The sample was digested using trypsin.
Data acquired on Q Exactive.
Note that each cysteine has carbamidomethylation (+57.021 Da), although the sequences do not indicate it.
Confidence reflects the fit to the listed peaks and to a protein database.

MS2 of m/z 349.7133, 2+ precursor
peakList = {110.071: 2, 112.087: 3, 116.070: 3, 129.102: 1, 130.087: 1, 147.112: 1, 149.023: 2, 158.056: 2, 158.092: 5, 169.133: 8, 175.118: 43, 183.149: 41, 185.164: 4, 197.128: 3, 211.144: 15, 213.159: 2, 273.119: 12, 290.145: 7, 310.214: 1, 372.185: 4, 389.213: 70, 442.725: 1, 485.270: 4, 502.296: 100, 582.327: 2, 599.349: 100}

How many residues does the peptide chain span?
It has 7 residues.

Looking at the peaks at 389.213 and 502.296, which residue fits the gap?
The distance between the peaks is 113.083, which fits the residue mass of leucine or isoleucine (L/I), 113.084.

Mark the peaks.
147.112	y1
389.213	y4
502.296	y5
599.349	y6
197.128	b2
310.214	b3
129.102	y1-H2O
130.087	y1-NH3
372.185	y4-NH3
485.270	y5-NH3
582.327	y6-NH3
169.133	a2
183.149	internal-PL-CO
211.144	internal-PL

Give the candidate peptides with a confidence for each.
VPLANGK [almost certain]